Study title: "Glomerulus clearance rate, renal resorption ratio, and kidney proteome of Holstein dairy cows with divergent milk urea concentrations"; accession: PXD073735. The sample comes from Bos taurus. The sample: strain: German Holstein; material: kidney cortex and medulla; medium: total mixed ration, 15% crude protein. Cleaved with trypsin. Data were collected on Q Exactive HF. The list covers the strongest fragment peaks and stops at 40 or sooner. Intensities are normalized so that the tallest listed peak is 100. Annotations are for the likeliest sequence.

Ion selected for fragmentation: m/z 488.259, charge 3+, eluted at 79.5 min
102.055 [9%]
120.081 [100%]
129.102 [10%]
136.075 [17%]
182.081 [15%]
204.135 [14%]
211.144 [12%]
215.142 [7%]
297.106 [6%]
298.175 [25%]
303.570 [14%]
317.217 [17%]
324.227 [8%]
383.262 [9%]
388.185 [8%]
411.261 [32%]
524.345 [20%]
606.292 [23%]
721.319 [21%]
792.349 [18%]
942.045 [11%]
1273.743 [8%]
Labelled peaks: 120.081 [immonium F] | 129.102 [y1-H2O] | 204.135 [y2] | 211.144 [internal PL] | 298.175 [b3] | 317.217 [y3] | 324.227 [internal PLL] | 411.261 [b4] | 524.345 [b5] | 606.292 [y5] | 721.319 [y6] | 792.349 [y7]
First choice: SPLLIFADC(+71.04)DLGK
Posterior probability: 99%
PTMs: propionamide on C9 | Formula: C66H107N15O20S | Explained intensity: 74% | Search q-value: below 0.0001 | From protein: 10-formyltetrahydrofolate dehydrogenase (ALDH1L1, E1BMG9) | Taxon: Bos taurus | Precursor neutral mass: 1461.755 Da | Stretches of unproven order: S1-L3, C9-D10, G12-K13